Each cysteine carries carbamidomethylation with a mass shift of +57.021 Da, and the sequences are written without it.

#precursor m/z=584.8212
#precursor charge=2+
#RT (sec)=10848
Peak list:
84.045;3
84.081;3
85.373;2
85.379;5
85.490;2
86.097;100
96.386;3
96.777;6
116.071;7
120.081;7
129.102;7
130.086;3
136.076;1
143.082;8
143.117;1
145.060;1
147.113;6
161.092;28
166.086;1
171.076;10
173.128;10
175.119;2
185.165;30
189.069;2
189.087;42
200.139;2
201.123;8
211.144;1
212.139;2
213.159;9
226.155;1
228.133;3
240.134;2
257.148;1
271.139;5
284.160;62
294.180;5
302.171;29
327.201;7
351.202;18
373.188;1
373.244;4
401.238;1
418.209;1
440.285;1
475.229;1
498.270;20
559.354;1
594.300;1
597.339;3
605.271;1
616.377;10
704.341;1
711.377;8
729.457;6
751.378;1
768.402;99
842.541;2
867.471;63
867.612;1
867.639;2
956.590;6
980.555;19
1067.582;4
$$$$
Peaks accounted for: 147.113 y(1), 294.180 y(2), 351.202 y(3), 498.270 y(4), 597.339 y(5), 711.377 y(6), 768.402 y(7), 867.471 y(8), 980.555 y(9), 1067.582 y(10), 189.087 b(2), 302.171 b(3), 401.238 b(4), 129.102 y(1)-H2O, 130.086 y(1)-NH3, 751.378 y(7)-NH3, 171.076 b(2)-H2O, 284.160 b(3)-H2O, 161.092 a(2), 373.244 a(4), 173.128 int(SL-CO), 185.165 int(LV-CO), 201.123 int(SL), 213.159 int(LV), 271.139 int(VGN), 418.209 int(GNVF), 84.081 immonium K-NH3, 86.097 immonium L/I, 120.081 immonium F
Top candidate: TSLVGNVFGFK
Confidence: 0.99
Formula: C55H85N13O15 | Calculated monoisotopic mass: 1167.6288 Da | Intensity explained: 86% | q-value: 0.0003 | Observed mass: 1167.628 Da | Peptide ends: one end was not made by the enzyme | Residues the ladder does not order: none

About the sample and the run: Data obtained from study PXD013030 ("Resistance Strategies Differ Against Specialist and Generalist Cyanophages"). Conditions of this sample: organism: Synechococcus; treatment: cyanophage infection. Proteolytic enzyme: trypsin. Spectra were recorded on Q Exactive using HCD fragmentation.